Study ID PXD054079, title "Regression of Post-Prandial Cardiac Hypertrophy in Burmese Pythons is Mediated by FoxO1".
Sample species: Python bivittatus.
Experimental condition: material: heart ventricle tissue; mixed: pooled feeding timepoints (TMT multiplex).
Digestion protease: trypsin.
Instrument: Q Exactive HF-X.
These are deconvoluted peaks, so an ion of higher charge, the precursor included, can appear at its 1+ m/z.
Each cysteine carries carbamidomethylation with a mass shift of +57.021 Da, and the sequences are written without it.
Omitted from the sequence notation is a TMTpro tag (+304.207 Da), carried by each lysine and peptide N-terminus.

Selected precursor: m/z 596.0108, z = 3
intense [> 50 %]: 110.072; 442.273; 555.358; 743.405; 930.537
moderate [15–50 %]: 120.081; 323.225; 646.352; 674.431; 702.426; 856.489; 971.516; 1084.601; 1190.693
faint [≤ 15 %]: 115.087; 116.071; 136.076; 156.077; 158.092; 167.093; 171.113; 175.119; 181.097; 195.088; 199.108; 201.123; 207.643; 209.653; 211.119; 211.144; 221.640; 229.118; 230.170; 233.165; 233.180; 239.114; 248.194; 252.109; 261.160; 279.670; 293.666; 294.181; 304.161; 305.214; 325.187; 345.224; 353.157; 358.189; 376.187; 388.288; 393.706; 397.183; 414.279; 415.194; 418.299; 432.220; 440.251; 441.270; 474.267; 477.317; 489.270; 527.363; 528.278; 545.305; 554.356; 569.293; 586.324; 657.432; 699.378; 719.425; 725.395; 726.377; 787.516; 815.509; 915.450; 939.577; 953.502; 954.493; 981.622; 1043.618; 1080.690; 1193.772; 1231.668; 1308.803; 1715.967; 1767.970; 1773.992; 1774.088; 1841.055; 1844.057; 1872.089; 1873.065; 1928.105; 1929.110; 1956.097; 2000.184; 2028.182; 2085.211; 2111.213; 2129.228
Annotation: H immonium 110.072 | F immonium 120.081 | y1-NH3 158.092 | int. PT-CO 171.113 | y1 175.119 | int. PT-H2O 181.097 | int. PT 199.108 | int. ID-CO 201.123 | int. LP 211.144 | b1^2 221.640 | int. ID 229.118 | int. IF-CO 233.165 | int. IF 261.160 | y2 304.161 | intact tag 305.214 | int. FID 376.187 | a1 414.279 | y3-NH3 415.194 | y3 432.220 | int. PTLQ 440.251 | b1 442.273 | int. IFID 489.270 | a2 527.363 | y4-NH3 528.278 | y4 545.305 | b2 555.358 | int. PTLQE 569.293 | y5 646.352 | a3 674.431 | b3 702.426 | y6-H2O 725.395 | y6-NH3 726.377 | y6 743.405 | a4 787.516 | b4 815.509 | y7 856.489 | b5 930.537 | y8-H2O 953.502 | y8-NH3 954.493 | y8 971.516 | b6 1043.618 | y9 1084.601 | y10 1231.668
Shortlist:
1. HIFIDLPTLQER, firm
Modified residues: only the fixed ones; Precursor mass error: -0.2 ppm; Explained intensity: 76%; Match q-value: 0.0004; Source protein: Paraplegin (SPG7, A0A9F2R0X7); Neutral mass: 1785.011 Da